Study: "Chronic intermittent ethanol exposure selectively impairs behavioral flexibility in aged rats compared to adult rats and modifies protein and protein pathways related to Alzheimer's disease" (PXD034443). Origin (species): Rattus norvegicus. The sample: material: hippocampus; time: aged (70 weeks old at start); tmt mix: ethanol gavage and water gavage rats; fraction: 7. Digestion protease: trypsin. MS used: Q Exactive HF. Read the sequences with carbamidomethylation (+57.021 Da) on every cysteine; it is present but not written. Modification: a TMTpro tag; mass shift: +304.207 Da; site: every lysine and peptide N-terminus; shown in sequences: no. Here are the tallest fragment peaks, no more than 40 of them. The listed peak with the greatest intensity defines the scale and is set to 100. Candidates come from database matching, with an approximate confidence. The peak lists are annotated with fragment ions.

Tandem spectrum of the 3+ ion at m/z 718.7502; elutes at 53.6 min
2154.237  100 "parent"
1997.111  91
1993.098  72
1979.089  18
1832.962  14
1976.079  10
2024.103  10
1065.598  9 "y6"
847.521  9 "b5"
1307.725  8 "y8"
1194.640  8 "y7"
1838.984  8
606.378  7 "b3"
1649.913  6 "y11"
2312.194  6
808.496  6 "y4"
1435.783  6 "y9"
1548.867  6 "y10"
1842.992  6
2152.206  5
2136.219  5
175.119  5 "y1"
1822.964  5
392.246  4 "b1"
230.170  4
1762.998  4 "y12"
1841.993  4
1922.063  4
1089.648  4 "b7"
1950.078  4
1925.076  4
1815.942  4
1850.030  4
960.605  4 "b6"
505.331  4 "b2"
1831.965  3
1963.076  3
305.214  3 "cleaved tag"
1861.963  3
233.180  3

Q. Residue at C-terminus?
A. The residue is arginine (R).

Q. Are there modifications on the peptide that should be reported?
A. No, none.

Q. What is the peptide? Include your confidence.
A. SLTLQLEQESNKR, almost certain

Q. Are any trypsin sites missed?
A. Number missed: 1, directly after K12.

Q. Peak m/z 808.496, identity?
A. The signal at m/z 808.496 corresponds to y4, namely the last 4 residues (SNKR), charge 1+.

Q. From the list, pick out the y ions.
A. y1, y4, y6, y7, y8, y9, y10, y11 and y12.